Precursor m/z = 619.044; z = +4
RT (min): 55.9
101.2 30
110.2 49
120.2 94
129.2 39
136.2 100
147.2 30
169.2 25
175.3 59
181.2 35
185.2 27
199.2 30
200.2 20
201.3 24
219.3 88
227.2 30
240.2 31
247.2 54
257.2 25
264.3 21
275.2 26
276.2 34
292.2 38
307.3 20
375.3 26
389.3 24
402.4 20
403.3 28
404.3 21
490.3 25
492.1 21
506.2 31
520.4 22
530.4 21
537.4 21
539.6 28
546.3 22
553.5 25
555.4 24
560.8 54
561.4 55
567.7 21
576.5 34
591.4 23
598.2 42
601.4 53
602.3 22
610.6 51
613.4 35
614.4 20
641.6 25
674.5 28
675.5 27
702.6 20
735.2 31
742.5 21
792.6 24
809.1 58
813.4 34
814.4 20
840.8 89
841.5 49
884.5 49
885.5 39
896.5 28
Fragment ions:
mz,ion
175.3,y1
389.3,y3
613.4,y5
307.3,y5^2+
742.5,y6
813.4,y7
884.5,y8
641.6,y11^2+
840.8,y15^2+
560.8,y15^3+
247.2,b2
375.3,b3
219.3,a2
110.2,imm H
120.2,imm F
136.2,imm Y
814.4,y7 isotope
Shortlist:
#1 VFQQYQPDSVM[+15.9949]HLAAESHVDR | 99%
Modifications: oxidation on M11; Calculated monoisotopic mass: 2472.1492 Da; Backbone bonds with an ion: 10 of 20; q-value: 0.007; Neutral mass: 2472.147 Da; Order taken from the database: V1-F2, Q4-Q6, P7-V10, M11-L13, S17-H18, V19-D20

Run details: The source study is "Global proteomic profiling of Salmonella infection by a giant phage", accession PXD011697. Sample conditions: organism: Salmonella enterica serovar Typhimurium; material: cells; medium: M9CA medium with glucose. The protease used was trypsin. Measured on Orbitrap Fusion Lumos. Fragment tolerance: 0.5 m/z.